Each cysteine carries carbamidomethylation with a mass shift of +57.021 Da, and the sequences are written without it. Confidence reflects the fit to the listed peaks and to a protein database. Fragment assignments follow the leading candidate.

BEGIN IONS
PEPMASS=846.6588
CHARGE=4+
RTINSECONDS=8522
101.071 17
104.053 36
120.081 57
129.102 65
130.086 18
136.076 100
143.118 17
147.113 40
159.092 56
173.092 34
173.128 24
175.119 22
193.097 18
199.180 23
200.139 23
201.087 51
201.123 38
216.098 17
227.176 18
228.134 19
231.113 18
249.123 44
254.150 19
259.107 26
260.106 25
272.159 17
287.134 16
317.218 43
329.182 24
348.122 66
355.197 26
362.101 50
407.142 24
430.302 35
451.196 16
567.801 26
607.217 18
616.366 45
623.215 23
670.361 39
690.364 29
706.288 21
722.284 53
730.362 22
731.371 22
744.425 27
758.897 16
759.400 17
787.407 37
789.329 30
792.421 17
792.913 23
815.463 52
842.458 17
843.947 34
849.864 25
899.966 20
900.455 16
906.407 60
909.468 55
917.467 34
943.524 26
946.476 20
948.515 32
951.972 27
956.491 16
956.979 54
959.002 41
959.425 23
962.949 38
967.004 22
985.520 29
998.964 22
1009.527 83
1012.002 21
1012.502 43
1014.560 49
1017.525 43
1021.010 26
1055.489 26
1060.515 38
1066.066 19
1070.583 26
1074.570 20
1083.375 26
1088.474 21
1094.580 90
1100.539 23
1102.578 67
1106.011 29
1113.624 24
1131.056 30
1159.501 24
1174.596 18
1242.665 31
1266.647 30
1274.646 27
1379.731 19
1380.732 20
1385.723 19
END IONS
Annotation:
y1 +K	147.113
y3 +GI	317.218
y4 +I	430.302
y6 +GE	616.366
y7 +Q	744.425
y8 +A	815.463
y9 +Q	943.524
y10 +A	1014.560
y11 +V	1113.624
y12 +E	1242.665
y13 +H	1379.731
y13^2+	690.364
y14^2+ +H	758.897
y15^2+ +G	787.407
y16^2+ +L	843.947
y17^2+ +M	909.468
y18^2+ +V	959.002
y19^2+ +T	1009.527
y20^2+ +L	1066.066
y21^2+ +G	1094.580
b2 +AE	201.087
b3 +M[Oxidation]	348.122
b5 +M[Oxidation]Q	623.215
b6 +V	722.284
b9 +MDD	1083.375
y1-H2O	129.102
y1-NH3	130.086
b7-CH4SO	789.329
a2	173.092
internal GLT-H2O	254.150
internal GLT	272.159
internal MDD	362.101
imm Q	101.071
imm M	104.053
y14^2+ isotope	759.400
y13 isotope	1380.732
Top candidate: AEM[Oxidation]M[Oxidation]QVMDDIGLTVMLGHHEVAQAQGEIGIK
How sure: 0.60
Alternative assignments: AEM[Oxidation]MQVM[Oxidation]DDIGLTVMLGHHEVAQAQGEIGIK (confidence 0.35)
Observed mass: 3382.606 Da

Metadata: Conditions of this sample: organism: microbial mat metagenome (Epsilon- and Gammaproteobacteria); material: filamentous microbial biofilm; setting: shallow-water marine gas vent, about 3 m depth; extract: total protein, Laemmli buffer and urea, in-gel trypsin digest; method: label-free nanoLC-MS/MS, C18, Q Exactive HF, data-dependent acquisition. Proteolytic enzyme: trypsin.